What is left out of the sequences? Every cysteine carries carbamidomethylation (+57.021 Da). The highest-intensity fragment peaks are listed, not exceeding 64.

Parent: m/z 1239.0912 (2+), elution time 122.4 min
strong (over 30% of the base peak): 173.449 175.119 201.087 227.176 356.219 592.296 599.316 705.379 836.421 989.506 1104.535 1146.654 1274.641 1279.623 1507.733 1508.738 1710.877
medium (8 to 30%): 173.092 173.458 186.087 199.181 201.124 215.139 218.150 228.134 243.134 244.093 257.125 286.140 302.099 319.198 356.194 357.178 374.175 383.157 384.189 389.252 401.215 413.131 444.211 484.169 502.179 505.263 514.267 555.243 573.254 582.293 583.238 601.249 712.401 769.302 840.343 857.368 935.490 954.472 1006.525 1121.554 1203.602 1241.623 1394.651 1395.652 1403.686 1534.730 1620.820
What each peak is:
218.150: y2+ +AK
319.198: y3+ +T
505.263: y5+ +GE
592.296: y6+ +S
705.379: y7+ +L
836.421: y8+ +M
935.490: y9+ +V
1006.525: y10+ +A
1121.554: y11+ +D
1279.623: y13+ +GT
1394.651: y14+ +D
1507.733: y15+ +L
1620.820: y16+ +I
201.087: b2+ +AE
502.179: b5+ +AN(+0.98)D
601.249: b6+ +V
857.368: b9+ +ANA
201.124: y2-NH3+
989.506: y10-NH3+
1104.535: y11-NH3+
484.169: b5-H2O+
583.238: b6-H2O+
769.302: b8-NH3+
840.343: b9-NH3+
173.092: a2+
573.254: a6+
257.125: ANA internal
286.140: DVA internal
302.099: AN(+0.98)D internal
356.194: VANA internal
1395.652: y14+ iso1
1508.738: y15+ iso1
First choice: AEAN(+0.98)DVANAILDGTDAVMLSGETAK
Confidence: 0.50
Runners-up: AEAN(+0.98)DVANAIIDGTDAVMLSGETAK 0.50
The I/L forms fit the peaks equally well.
Observed mass: 2476.168 Da

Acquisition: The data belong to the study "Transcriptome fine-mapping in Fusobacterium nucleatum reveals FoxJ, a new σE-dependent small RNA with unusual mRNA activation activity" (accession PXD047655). In terms of species, the sample is from Fusobacterium nucleatum subsp. nucleatum ATCC 23726. Recorded for this sample: strain: ATCC 23726; material: cells; genome: NZ_CP028109.1. Peptides were generated by digestion with trypsin. Acquisition details: instrument Orbitrap Fusion, fragmentation HCD.